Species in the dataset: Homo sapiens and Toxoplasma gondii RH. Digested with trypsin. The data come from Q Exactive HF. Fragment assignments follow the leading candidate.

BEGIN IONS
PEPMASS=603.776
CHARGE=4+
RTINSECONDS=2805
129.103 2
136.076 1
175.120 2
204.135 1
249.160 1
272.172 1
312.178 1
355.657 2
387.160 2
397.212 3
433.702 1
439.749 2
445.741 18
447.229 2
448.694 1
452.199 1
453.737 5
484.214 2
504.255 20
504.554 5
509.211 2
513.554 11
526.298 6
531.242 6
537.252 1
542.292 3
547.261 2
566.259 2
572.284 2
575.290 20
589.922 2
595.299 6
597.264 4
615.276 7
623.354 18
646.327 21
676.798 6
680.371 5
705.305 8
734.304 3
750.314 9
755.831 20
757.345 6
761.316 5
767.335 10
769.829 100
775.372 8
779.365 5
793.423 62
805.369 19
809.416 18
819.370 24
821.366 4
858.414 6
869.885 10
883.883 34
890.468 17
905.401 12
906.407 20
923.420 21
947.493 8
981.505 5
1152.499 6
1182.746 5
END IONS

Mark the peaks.
m/z 175.120: y1+
m/z 387.160: b3+
m/z 447.229: y4+
m/z 504.255: y5+
m/z 513.554: b13+++
m/z 575.290: y6+
m/z 597.264: b5-H2O+
m/z 615.276: b5+
m/z 646.327: y7+
m/z 676.798: b11++
m/z 705.305: b12++
m/z 761.316: b13-NH3++
m/z 769.829: b13++
m/z 775.372: y8+
m/z 819.370: b14++
m/z 883.883: b15++

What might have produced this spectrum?
RDDLDGEHREEGEVEAAGNTGR
How sure: 99%

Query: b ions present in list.
b3, b5, b11, b12, b13, b14 and b15.